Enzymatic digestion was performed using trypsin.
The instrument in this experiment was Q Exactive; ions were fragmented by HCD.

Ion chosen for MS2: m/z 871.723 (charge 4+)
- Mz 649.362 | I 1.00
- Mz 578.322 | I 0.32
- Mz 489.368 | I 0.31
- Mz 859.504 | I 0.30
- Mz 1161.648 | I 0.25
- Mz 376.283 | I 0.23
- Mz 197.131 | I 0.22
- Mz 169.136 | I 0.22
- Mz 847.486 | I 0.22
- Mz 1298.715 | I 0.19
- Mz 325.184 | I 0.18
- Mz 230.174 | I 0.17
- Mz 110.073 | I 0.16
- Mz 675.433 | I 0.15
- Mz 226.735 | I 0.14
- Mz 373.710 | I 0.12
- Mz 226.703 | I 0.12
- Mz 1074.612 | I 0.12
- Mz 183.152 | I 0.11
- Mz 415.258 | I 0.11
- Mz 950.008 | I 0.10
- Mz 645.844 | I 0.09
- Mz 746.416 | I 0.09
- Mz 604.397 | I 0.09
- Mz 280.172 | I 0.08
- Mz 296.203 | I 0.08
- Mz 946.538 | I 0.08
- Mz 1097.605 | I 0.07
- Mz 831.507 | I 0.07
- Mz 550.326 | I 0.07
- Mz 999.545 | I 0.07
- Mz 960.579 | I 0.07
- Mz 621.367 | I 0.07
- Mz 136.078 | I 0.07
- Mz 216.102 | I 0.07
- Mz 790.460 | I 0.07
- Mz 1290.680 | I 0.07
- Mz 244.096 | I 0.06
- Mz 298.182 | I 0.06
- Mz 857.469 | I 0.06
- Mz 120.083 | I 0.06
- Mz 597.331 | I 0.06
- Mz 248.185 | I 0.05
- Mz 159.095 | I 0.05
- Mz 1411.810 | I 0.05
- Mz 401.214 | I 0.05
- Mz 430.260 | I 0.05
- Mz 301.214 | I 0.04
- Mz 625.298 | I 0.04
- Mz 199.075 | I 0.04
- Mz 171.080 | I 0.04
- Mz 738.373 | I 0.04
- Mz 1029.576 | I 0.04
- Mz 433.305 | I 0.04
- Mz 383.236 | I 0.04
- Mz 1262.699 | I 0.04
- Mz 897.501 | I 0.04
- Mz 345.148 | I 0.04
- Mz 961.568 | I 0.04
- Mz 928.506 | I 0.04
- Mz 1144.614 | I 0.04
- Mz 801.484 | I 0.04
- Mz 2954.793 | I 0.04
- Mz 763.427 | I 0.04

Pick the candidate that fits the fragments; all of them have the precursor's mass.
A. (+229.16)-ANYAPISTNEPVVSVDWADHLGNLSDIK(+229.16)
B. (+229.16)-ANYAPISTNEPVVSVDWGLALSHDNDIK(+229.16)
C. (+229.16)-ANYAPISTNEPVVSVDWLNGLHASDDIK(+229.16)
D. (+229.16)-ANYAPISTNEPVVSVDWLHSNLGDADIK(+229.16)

D, peptide (+229.16)-ANYAPISTNEPVVSVDWLHSNLGDADIK(+229.16).

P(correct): 0.99
Interpreted peaks: 110.073 [imm H], 136.078 [imm Y], 159.095 [imm W], 169.136 [int(PV-CO)], 197.131 [int(PV)], 216.102 [int(TN)], 230.174 [intact tag], 244.096 [int(NE)], 280.172 [int(PIS-H2O)], 296.203 [int(PVV)], 298.182 [int(PIS)], 301.214 [b1], 345.148 [int(TNE)], 376.283 [y1], 383.236 [int(PVVS)], 401.214 [int(VSVD)], 415.258 [b2], 489.368 [y2], 550.326 [a3], 578.322 [b3], 597.331 [int(PVVSVD)], 604.397 [y3], 621.367 [a4], 649.362 [b4], 675.433 [y4], 746.416 [b5], 790.460 [y5], 831.507 [a6], 847.486 [y6], 859.504 [b6], 897.501 [y14-H2O(2+)], 946.538 [b7], 950.008 [y15(2+)], 960.579 [y7], 961.568 [y7 iso1], 999.545 [y16(2+)], 1029.576 [b8-H2O], 1074.612 [y8], 1097.605 [y18(2+)], 1144.614 [b9-NH3], 1161.648 [b9], 1290.680 [b10], 1298.715 [y10], 1411.810 [y11]